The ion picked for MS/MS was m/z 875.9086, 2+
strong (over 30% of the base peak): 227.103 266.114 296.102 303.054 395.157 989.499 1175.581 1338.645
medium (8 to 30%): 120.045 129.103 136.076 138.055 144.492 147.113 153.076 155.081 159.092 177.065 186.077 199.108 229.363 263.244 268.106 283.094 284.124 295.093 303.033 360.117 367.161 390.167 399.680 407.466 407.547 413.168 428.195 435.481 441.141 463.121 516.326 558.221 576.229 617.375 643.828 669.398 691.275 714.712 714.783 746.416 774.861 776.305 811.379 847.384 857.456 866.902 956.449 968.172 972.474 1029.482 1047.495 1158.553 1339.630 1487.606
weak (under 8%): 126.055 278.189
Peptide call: EGPEYWDQETRNVK (prob. 99%)
Modified residues: none | Elemental formula: C76H111N21O27 | Precursor mass error: +3.9 ppm | Matched intensity: 57% | Bond coverage: 9 of 13 | Protein: HLA class I histocompatibility antigen, A alpha chain (HLA-A, P04439) | Organism: Homo sapiens | Peptide ends: one end was not made by the enzyme
Fragment ions: y1-H2O 129.103; immonium Y 136.076; y1 147.113; int(GP) 155.081; immonium W 159.092; int(PE-CO) 199.108; int(PE) 227.103; b3-H2O 266.114; b3 284.124; int(PEY) 390.167; b4-H2O 395.157; b4 413.168; y4 516.326; b5-H2O 558.221; b5 576.229; y5 617.375; int(PEYWD) 691.275; y6 746.416; y13^2+ 811.379; y7-NH3 857.456; prec-H2O^2+ 866.902; y8-NH3 972.474; y8 989.499; y9-NH3 1158.553; y9 1175.581; y10 1338.645; b12-H2O 1487.606

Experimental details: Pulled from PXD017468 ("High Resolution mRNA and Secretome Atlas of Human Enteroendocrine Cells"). Organism: Homo sapiens. Sample conditions: material: organoid conditioned medium; treatment: forskolin; dose: 10 µM; time: 24 h secretion after 5 days differentiation; extract: 10 kDa filtrate, endogenous peptides. The proteins had been digested by trypsin. Tandem mass spectra were obtained on Q Exactive HF by means of HCD fragmentation.